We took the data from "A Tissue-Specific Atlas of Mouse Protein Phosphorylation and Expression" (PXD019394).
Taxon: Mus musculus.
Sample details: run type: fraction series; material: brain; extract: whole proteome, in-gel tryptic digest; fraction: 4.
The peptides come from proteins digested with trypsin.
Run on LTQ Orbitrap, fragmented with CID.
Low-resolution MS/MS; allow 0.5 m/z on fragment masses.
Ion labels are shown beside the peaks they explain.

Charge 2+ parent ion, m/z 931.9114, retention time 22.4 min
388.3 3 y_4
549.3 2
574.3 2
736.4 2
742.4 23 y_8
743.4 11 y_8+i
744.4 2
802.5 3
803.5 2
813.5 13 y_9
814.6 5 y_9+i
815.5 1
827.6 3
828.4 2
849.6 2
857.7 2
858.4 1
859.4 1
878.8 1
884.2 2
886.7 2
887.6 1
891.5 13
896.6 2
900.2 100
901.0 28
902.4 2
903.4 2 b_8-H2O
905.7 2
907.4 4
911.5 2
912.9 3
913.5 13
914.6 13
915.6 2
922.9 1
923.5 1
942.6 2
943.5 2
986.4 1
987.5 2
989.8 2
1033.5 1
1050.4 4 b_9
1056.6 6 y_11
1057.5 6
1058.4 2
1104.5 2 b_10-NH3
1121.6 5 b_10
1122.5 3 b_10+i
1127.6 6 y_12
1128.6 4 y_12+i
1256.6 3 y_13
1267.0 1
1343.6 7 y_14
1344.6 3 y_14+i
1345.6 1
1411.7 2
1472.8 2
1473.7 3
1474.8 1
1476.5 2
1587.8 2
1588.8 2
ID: KM(ox)DESEANEAPAGEAAAR
Est. probability: 99%
Modified residues: oxidation on M2 | Precursor error: -1.6 ppm | Share of listed intensity explained: 28% | Cleavages seen: 7 of 17 | Taxon: Mus musculus | Precursor neutral mass: 1861.808 Da | Order not fixed by the main ion series: K1-E4, N8-E9, P11-E14, A15-R18